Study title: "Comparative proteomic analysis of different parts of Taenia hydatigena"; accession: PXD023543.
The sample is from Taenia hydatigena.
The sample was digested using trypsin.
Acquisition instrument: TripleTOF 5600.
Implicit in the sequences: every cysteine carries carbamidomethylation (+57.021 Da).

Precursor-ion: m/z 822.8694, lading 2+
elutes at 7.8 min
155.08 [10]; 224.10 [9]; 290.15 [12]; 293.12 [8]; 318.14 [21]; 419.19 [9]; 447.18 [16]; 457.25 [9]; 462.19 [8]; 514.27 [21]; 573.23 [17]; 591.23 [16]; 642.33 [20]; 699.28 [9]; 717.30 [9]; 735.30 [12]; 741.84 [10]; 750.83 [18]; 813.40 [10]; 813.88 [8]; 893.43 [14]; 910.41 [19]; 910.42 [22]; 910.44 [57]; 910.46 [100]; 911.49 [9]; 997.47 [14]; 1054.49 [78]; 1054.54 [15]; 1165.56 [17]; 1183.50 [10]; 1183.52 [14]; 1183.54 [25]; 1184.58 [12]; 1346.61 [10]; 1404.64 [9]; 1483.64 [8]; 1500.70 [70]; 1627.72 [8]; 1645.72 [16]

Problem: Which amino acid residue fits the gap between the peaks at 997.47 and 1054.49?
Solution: With a residue mass of 57.02, glycine (G) matches the gap of 57.02.

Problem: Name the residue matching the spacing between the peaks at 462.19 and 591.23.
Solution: Observed 129.04, residue mass 129.04, matched to glutamate (E).

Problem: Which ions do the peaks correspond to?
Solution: 457.25 (y4); 514.27 (y5 +G); 642.33 (y6 +Q); 813.40 (y8 +GN); 910.46 (y9 +P); 997.47 (y10 +S); 1054.49 (y11 +G); 1183.54 (y12 +E); 1346.61 (y13 +Y); 1500.70 (y15 +PG); 750.83 (y15²⁺); 462.19 (b5); 591.23 (b6 +E); 735.30 (b8 +GS); 893.43 (y9-NH3); 1483.64 (y15-NH3); 741.84 (y15-H2O²⁺); 224.10 (b3-H2O); 573.23 (b6-H2O); 813.88 (parent-H2O²⁺); 155.08 (internal-PG); 318.14 (internal-PGY); 447.18 (internal-PGYE)

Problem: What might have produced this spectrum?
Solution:
1. GSPGYEGSPGNQGPQGR 99%